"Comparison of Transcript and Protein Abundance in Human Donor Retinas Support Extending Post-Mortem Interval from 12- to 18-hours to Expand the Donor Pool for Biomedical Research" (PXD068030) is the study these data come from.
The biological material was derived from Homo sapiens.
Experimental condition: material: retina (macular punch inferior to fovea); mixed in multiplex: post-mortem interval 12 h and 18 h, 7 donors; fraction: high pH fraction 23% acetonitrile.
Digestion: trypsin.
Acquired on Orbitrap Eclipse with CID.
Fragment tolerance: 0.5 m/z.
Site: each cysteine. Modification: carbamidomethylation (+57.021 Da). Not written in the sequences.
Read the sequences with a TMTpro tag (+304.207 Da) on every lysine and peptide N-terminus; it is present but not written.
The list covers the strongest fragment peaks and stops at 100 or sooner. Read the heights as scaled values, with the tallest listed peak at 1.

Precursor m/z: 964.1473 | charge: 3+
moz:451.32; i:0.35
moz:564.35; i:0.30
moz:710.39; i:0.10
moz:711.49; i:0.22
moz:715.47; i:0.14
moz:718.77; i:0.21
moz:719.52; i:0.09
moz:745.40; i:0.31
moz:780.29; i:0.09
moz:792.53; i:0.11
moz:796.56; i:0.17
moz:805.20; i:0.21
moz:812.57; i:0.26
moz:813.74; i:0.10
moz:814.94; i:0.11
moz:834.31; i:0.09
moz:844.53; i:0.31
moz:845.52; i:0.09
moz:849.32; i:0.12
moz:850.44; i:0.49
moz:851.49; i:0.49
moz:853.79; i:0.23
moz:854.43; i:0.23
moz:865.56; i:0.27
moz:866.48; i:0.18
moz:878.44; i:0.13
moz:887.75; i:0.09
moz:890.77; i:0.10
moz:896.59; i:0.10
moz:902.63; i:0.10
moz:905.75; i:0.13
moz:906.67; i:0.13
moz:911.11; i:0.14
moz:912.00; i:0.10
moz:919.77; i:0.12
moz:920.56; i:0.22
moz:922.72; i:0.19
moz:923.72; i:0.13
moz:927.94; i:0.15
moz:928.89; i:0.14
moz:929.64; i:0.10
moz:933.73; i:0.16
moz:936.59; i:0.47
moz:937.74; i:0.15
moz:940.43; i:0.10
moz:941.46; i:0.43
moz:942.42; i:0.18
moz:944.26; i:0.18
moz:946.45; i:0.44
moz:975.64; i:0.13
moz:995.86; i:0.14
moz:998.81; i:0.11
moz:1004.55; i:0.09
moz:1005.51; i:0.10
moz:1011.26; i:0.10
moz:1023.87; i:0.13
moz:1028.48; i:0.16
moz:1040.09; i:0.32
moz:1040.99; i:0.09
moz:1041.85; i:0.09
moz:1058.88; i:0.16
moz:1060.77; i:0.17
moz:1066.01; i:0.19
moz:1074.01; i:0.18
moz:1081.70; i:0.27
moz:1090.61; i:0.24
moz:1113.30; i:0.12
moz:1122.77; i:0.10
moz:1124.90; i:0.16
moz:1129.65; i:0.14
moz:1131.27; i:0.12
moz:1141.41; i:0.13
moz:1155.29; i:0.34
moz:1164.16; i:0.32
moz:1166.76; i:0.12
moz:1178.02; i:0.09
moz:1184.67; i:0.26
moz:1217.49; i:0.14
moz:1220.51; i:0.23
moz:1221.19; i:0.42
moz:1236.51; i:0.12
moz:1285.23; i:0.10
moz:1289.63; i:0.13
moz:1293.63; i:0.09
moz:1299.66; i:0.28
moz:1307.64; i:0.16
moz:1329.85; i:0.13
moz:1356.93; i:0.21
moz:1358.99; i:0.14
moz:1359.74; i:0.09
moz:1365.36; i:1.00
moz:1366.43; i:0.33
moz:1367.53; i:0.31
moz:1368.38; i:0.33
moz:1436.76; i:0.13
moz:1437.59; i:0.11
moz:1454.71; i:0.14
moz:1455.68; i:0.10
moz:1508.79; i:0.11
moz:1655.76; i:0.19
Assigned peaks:
y1	451.32
y2	564.35
y3	711.49
y4	812.57
y5	941.46
y7	1184.67
y8	1299.66
y9	1436.76
y10^2+	792.53
y12^2+	878.44
y15^2+	1074.01
y16^2+	1131.27
b4	745.40
b5	844.53
b8	1236.51
b9	1307.64
b10	1454.71
b11^2+	796.56
b13^2+	911.11
b15^2+	1040.09
b16^2+	1090.61
b17^2+	1164.16
b18^2+	1220.51
b9-H2O	1289.63
y9^2+ or b10-H2O^2+	718.77
b14^2+ or b6	975.64
y4 isotope	813.74
b5 isotope	845.52
y5 isotope	942.42
y9 isotope	1437.59
b10 isotope	1455.68
Ranking: {"PEVDVMCTAFHDNEETFLK": "99%"}
Precursor mass error: +0.9 ppm
Explained intensity: 33%
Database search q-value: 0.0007
Taxon: Homo sapiens